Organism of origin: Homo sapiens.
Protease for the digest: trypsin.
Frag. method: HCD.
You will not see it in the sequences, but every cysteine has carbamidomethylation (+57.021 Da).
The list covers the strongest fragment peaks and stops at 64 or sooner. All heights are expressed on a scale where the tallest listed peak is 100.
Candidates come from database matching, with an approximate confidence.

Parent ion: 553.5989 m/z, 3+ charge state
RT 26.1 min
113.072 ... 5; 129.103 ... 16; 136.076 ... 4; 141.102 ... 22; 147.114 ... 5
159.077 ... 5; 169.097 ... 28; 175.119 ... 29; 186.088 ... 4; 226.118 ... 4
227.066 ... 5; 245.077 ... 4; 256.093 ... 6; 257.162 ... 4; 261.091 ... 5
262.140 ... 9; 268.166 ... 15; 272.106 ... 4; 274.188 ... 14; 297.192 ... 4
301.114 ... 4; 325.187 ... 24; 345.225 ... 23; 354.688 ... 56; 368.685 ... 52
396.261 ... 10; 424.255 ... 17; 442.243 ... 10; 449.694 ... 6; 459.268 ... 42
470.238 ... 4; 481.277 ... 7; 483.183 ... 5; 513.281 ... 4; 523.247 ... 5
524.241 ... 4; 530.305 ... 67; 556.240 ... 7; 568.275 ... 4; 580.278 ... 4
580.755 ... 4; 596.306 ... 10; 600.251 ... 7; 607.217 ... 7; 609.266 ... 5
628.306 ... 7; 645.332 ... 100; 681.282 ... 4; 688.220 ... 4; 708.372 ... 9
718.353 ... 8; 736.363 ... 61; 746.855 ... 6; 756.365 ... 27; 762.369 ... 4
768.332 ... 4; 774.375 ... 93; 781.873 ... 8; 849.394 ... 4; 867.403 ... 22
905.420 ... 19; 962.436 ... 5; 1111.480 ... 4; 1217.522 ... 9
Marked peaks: 645.332: y6 | 774.375: y7 | 530.305: y5 | 736.363: b9-H2O | 459.268: y4 | 175.119: y1 | 169.097: b2 | 756.365: y7-H2O | 325.187: b4 | 345.225: y3 | 141.102: a2 | 867.403: b10-H2O | 905.420: y8 | 424.255: b5 | 268.166: b3 | 274.188: y2 | 442.243: y4-NH3 | 596.306: b7 | 396.261: a5 | 1217.522: y12-H2O | 628.306: y6-NH3 | 481.277: b6 | 609.266: y12-H2O(2+) | 962.436: y9 | 227.066: int(ED-H2O) | 159.077: int(TG) | 261.091: int(ME) | 186.088: int(AN) | 245.077: int(ED) | 580.755: y11-H2O(2+) | 513.281: y5-NH3 | 301.114: int(DAN) | 297.192: a4 | 1111.480: b12-H2O | 257.162: y2-NH3
Rank 1: PAVGVGDTGMEDANAVR (very high, 99%)
Mass error: +1.1 ppm
Precursor neutral mass: 1657.775 Da
Order taken from the database: P1-A2